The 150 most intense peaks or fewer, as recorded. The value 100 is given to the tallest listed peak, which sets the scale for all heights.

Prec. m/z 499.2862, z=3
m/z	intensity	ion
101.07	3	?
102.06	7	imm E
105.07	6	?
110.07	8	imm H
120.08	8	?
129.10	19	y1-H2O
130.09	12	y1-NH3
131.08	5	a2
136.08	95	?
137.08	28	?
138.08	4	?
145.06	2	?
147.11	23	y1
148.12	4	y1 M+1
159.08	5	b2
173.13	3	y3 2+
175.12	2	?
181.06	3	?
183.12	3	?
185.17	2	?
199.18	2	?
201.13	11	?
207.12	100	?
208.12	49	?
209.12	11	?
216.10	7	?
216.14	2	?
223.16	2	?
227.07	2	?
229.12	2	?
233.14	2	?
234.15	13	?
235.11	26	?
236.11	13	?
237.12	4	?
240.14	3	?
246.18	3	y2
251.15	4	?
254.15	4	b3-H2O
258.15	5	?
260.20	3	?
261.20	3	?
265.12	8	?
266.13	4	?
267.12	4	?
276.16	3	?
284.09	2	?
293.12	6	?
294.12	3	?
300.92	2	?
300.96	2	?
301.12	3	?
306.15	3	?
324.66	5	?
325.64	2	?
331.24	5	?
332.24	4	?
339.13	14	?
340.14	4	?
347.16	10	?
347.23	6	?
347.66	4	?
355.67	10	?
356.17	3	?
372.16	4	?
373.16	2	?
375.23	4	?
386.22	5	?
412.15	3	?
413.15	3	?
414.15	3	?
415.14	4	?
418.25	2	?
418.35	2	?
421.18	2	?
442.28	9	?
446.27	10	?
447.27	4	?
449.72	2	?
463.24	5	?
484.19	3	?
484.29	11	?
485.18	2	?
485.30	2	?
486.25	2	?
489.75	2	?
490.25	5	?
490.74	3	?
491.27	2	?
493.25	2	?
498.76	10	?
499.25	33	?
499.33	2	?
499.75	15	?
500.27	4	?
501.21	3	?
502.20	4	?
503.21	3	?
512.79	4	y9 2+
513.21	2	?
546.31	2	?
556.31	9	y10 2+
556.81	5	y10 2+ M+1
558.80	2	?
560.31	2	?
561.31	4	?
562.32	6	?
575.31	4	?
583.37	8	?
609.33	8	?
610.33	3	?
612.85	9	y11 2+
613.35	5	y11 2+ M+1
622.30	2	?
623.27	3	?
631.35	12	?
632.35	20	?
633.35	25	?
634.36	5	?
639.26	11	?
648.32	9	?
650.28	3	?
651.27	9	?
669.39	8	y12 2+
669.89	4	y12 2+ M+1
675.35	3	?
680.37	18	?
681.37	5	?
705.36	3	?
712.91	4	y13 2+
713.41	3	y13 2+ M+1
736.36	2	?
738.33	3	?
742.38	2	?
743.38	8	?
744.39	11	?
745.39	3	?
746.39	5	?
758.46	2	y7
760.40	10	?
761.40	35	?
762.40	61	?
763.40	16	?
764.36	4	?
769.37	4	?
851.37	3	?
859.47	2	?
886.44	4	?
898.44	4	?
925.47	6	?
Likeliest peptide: ASLLSHEGKNNVVK [0.90]
PTMs: none
Formula: C64H110N20O21
Share of listed intensity explained: 12%
Cleavages seen: 9 of 13
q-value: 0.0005
Measured neutral mass: 1494.837 Da
Order not shown by the fragments: H6-E7, G8-N11
Likely also present: AYEANDAIK (2+, m/z 497.75): 235.11 is b2 | 260.20 is y2 | 331.24 is y3 | 446.27 is y4 | 560.31 is y5 | 631.35 is y6 | 760.40 is y7

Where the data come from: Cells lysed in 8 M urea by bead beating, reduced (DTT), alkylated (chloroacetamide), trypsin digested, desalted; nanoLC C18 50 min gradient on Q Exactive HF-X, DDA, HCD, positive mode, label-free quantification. Sample details: material: bacterial cells; medium: meat simulation medium; time: exponential growth phase. Enzyme: trypsin. How were the spectra acquired? On Q Exactive HF-X, using HCD.